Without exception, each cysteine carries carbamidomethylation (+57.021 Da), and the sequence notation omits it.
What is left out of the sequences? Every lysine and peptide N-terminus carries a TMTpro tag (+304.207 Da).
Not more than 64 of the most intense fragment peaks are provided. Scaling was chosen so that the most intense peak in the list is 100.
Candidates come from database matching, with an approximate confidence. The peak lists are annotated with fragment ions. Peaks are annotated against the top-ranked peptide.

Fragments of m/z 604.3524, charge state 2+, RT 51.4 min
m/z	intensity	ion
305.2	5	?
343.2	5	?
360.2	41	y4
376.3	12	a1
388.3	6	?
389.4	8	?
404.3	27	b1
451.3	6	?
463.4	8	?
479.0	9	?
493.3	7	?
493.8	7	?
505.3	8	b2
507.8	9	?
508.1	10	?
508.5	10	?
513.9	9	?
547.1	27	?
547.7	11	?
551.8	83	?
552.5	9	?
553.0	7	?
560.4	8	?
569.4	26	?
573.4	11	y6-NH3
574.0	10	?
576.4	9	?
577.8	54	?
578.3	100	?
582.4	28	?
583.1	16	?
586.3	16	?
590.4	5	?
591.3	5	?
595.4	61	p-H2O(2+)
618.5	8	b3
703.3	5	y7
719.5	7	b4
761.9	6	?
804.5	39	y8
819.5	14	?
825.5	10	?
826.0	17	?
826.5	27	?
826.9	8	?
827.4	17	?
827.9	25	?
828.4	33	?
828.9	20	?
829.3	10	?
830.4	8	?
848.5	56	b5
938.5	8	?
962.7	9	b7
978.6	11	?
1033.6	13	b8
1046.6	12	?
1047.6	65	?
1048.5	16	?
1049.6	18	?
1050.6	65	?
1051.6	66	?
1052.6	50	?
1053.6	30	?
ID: VTLTEGGAR
Chance of being right: 99%
PTMs: only the fixed ones
Chemical formula: C45[13C]7H91N13[15N]2O17
Calculated mass: 1206.6893 Da
Matched intensity: 22%
Backbone bonds with an ion: 7 of 8
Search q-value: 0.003
Measured neutral mass: 1206.690 Da

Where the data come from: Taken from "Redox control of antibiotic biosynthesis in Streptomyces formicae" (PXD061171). This one is from Streptomyces formicae. The sample: material: whole-cell biomass; medium: SFM agar; time: 5 days growth. Proteins were cut into peptides with trypsin. Note that the data were acquired on Orbitrap Eclipse with CID fragmentation. MS2 resolution: low (0.5 m/z tolerance).